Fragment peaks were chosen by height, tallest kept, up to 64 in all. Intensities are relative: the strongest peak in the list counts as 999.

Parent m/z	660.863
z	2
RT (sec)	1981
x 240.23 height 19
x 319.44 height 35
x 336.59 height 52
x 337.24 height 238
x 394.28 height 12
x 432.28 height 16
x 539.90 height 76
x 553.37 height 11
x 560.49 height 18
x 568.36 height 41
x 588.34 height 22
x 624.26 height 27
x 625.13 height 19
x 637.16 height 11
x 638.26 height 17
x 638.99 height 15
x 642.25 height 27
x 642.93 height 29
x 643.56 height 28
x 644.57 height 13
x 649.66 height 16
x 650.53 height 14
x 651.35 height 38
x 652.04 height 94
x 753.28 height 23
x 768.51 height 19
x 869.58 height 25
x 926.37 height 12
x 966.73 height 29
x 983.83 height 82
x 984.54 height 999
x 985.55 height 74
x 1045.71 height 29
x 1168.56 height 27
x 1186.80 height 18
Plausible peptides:
- IR(+6.02)YESLTDPSK(+6.02) (prob. 99%)
Modified residues: a heavy SILAC label on R2 and a heavy SILAC label on K11
Molecular formula: C45[13C]12H93N15O20
Calculated mass: 1319.7124 Da
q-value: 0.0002
Observed mass: 1319.711 Da
Marked peaks: {"240.23": "y_2", "337.24": "y_3", "1045.71": "y_9", "568.36": "b_4", "768.51": "b_6", "869.58": "b_7", "984.54": "b_8", "1168.56": "b_10", "652.04": "prec-18^2", "985.55": "b_8+i"}

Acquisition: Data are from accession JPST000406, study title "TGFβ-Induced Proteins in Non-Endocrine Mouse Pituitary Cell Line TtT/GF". Sample: Mus musculus. The digesting enzyme was trypsin. Mass spectrometer: LTQ Orbitrap. The fragment scans are low resolution (about ±0.5 m/z).